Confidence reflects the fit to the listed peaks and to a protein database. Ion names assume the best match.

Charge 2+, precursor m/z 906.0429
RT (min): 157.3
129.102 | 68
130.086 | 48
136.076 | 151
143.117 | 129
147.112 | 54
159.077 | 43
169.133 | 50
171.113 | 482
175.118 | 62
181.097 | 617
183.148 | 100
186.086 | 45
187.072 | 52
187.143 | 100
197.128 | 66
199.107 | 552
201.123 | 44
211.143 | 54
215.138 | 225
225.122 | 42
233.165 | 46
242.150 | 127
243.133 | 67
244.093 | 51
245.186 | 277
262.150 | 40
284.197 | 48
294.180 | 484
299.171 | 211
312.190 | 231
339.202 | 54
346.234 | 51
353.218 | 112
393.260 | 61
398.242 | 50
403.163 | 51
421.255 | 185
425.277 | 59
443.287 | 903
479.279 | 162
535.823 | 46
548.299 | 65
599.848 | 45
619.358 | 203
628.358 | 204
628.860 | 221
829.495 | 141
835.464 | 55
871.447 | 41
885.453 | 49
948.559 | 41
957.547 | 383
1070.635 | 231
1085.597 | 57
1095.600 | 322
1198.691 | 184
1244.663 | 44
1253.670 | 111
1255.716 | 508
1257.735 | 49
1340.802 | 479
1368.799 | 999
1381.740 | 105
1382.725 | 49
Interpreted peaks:
143.117: a2
171.113: b2
181.097: internal PT-18
183.148: internal PI-28
186.086: internal QG
187.143: internal TI-28
197.128: internal TI-18
199.107: internal PT
211.143: internal PI
215.138: internal TI
242.150: internal IQ
245.186: y2
284.197: b3
294.180: internal TPI-18
299.171: internal IQG
312.190: internal TPI
339.202: internal PIQ
346.234: y3
393.260: a4
421.255: b4
425.277: y4-18
443.287: y4
479.279: b9^2
535.823: b10^2
599.848: b11^2
619.358: b6
628.358: b12^2
628.860: b12^2 isotope
829.495: b8
957.547: b9
1070.635: b10
1198.691: b11
1255.716: b12
1340.802: a13
1368.799: b13
Sequence: GILHPTPIQIQGIPTIL (prob. 0.99)
Mods: none
Calculated monoisotopic mass: 1810.0717 Da
Intensity explained: 81%
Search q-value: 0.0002
Protein: Probable ATP-dependent RNA helicase DDX41 (Ddx41, Q91VN6)
Observed mass: 1810.071 Da
Order not fixed by the main ion series: G1-I2, P5-T6, P7-I8

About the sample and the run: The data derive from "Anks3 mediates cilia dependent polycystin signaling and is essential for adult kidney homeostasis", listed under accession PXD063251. Organism(s): Mus musculus. The sample: strain: Pkd1 flox/flox; Pax8rtTA; TetOCre; material: primary kidney cell culture; extract: anti-Anks3 immunoprecipitate, 75 kDa gel band. The proteins had been digested by trypsin. Spectra from Q Exactive Plus.